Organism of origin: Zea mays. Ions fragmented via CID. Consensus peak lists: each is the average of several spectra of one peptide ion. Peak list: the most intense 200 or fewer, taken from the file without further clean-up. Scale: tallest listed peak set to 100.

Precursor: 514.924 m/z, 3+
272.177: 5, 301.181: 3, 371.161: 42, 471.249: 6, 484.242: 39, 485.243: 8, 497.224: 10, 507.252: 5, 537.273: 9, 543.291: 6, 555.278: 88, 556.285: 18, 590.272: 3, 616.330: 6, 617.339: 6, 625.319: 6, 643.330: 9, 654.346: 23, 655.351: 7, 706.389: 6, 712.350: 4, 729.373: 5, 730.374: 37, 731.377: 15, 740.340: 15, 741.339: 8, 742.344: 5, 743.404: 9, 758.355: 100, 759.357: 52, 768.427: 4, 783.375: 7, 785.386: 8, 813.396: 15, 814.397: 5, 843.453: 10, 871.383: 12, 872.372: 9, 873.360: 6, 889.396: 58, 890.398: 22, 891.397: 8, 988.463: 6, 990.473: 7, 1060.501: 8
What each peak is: 371.161 = y4 | 471.249 = b4 | 484.242 = y5 | 485.243 = y5 M+1 | 537.273 = y6-18 | 555.278 = y6 | 556.285 = y6 M+1 | 625.319 = b6-18 | 643.330 = b6 | 654.346 = y7 | 655.351 = y7 M+1 | 740.340 = b7-18 | 741.339 = b7-18 M+1 | 742.344 = b7-18 M+2 | 758.355 = b7 | 759.357 = b7 M+1 | 785.386 = y8 | 871.383 = b8-18 | 872.372 = b8-17 | 873.360 = b8-17 M+1 | 889.396 = b8 | 890.398 = b8 M+1 | 891.397 = b8 M+2 | 988.463 = b9
Candidate: KNLDATDMVALSGAH [0.99]
Modifications: none | Molecular formula: C64H107N19O23S | Explained intensity: 76% | Order not fixed by the main ion series: K1-D4, A5-T6, S12-H15